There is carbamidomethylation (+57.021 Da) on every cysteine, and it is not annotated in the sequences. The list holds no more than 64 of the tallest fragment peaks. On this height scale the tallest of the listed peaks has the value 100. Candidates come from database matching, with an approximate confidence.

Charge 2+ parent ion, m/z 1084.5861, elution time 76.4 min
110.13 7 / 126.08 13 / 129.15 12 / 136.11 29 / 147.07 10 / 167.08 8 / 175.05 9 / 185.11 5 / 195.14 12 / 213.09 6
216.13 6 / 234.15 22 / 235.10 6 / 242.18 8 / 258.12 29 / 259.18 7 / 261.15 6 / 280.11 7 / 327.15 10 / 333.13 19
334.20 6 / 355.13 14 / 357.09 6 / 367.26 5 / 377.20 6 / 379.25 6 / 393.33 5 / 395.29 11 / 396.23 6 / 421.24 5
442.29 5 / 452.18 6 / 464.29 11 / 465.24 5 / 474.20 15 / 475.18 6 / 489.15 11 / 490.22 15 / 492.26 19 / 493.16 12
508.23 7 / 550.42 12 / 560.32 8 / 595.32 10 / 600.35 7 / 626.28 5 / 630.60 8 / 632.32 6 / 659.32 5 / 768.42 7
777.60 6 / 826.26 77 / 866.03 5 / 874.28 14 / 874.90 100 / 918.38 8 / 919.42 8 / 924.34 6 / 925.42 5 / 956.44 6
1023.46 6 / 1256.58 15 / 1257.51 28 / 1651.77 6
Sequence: SGLYPPPSLPAGLGTEAAGVVSK 99%
Modified residues: none | Error: +2.4 ppm | Intensity explained: 50% | Bonds covered: 11 of 22
Peak annotations: y1-H2O at 129.15; imm. Y at 136.11; y1 at 147.07; y2-H2O at 216.13; y2 at 234.15; b3 at 258.12; y3 at 333.13; b4 at 421.24; y5 at 489.15; a5 at 490.22; y6 at 560.32; y17-H2O++ at 768.42; y17++ at 777.60; y18++ at 826.26; y19++ at 874.90; y10 at 918.38; y14 at 1256.58; a18 at 1651.77

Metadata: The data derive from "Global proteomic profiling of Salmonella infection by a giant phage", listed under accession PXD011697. Material from Salmonella phage SPN3US was analysed. Recorded for this sample: material: cells; medium: M9CA medium with glucose. Digestion was done with trypsin. Instrument = Orbitrap Fusion Lumos. Fragment tolerance: 0.5 m/z.